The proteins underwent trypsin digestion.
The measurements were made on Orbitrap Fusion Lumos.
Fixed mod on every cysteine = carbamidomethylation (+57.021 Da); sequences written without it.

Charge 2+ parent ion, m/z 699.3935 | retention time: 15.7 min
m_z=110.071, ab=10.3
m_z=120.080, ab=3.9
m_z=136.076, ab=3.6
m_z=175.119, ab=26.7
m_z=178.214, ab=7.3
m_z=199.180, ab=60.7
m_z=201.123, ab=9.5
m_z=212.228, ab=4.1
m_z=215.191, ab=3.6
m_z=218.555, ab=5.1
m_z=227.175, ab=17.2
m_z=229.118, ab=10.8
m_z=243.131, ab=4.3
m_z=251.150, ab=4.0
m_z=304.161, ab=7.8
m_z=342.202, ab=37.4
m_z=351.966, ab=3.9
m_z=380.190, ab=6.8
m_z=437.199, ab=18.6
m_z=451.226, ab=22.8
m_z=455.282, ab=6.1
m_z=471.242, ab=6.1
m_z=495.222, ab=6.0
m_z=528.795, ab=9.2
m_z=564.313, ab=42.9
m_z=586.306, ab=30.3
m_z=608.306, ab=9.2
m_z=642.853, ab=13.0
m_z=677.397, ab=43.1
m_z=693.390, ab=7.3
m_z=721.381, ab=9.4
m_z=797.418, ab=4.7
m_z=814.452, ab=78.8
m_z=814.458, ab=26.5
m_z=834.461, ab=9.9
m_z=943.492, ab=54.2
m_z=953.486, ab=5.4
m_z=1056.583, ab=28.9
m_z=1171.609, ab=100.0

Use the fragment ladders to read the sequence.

The precursor appears at m/z 699.3935 with charge 2+; its neutral mass is 1396.772 Da.

For the y series, read from the C-terminus and start from water plus a proton (19.018):
y1 175.119: +156.101 = R
y2 304.161: +129.042 = E
y3 451.226: +147.065 = F
y4 564.313: +113.087 = L/I
y5 677.397: +113.084 = L/I
y6 814.458: +137.061 = H
y7 943.492: +129.034 = E
y8 1056.583: +113.091 = L/I
y9 1171.609: +115.026 = D
MH+ exceeds the last y ion by 226.17, corresponding to perhaps L/I + L/I

b series, N-terminal end first, starting from the mass of a proton (1.007):
b2 227.175: +226.168 = perhaps L/I + L/I
b3 342.202: +115.027 = D
b4 455.282: +113.080 = L/I
b6 721.381: +266.099 = a gap (could be E + H, in either order)
b7 834.461: +113.080 = L/I

That gives <226.168>DLEHLLFER; these steps do not settle the rest. Read L as L or I.

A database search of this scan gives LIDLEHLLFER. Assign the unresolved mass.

LI weighs 226.168, for the gap of 226.168.
The whole peptide comes to 1396.771 Da, against 1396.772 measured.

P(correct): 99%
Ion assignments: [(110.071, "imm H"), (120.080, "imm F"), (175.119, "y_1+"), (199.180, "a_2+"), (201.123, "internal ID-CO"), (227.175, "b_2+"), (229.118, "internal ID"), (243.131, "internal LE"), (251.150, "internal HL"), (304.161, "y_2+"), (342.202, "b_3+"), (380.190, "internal LEH"), (451.226, "y_3+"), (455.282, "b_4+"), (471.242, "internal IDLE"), (495.222, "internal DLEH"), (528.795, "y_8++"), (564.313, "y_4+"), (586.306, "y_9++"), (642.853, "y_10++"), (677.397, "y_5+"), (693.390, "a_6+"), (721.381, "b_6+"), (814.458, "y_6+"), (834.461, "b_7+"), (943.492, "y_7+"), (1056.583, "y_8+"), (1171.609, "y_9+")]